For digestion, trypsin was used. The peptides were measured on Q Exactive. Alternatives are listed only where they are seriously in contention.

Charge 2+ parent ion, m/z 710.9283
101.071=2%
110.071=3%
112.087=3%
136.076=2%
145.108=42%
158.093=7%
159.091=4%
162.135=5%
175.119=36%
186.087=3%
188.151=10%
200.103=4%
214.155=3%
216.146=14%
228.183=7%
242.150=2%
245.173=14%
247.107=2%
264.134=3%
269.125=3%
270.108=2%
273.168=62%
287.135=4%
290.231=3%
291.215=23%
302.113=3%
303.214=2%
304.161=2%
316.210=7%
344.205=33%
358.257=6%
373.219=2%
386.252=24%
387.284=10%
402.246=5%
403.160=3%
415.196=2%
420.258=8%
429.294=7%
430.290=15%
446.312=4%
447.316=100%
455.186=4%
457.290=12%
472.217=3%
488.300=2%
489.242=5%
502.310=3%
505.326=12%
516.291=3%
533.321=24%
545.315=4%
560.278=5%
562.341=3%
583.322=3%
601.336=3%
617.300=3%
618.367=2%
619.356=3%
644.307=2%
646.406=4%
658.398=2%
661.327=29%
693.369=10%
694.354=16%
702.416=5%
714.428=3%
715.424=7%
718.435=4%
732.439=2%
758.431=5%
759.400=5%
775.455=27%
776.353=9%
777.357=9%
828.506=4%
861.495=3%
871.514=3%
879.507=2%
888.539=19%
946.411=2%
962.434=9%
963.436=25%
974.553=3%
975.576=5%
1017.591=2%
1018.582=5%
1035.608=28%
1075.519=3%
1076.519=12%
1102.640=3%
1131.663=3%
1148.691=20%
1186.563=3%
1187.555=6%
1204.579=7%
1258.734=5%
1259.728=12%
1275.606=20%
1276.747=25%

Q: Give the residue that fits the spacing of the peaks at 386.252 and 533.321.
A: The two peaks differ by 147.069; this matches phenylalanine (F), residue mass 147.068.

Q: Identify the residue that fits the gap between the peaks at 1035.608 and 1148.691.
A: Spacing 113.083 -> leucine or isoleucine (L/I), residue mass 113.084.

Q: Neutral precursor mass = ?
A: A neutral mass of 1419.842 Da follows from (m/z − 1.00728) × 2.

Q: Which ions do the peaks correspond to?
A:
y1+: 175.119
y2+: 447.316
y3+: 562.341
y5+: 718.435
y6+: 775.455
y7+: 888.539
y8+: 1035.608
y9+: 1148.691
b1+: 273.168
b2+: 386.252
b3+: 533.321
b4+: 646.406
y1-NH3+: 158.093
y2-NH3+: 430.290
y3-NH3+: 545.315
y6-NH3+: 758.431
y7-NH3+: 871.514
y8-H2O+: 1017.591
y8-NH3+: 1018.582
y9-NH3+: 1131.663
b3-NH3+: 516.291
a1+: 245.173
a2+: 358.257
a3+: 505.326
precursor-NH3++: 702.416
Imm-Q: 101.071
Imm-R-NH3: 112.087
cleaved tag: 145.108

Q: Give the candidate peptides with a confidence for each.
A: (itraq4)-QIFLGGVDK(itraq4)R
Probability: 99%
Alternative assignments: nothing close

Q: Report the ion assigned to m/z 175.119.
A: At m/z 175.119 the ion is y1+, which denotes the last residue (R), charge 1+.

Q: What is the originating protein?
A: ADP/ATP translocase 2 (Slc25a5, P51881), residues 97 to 106.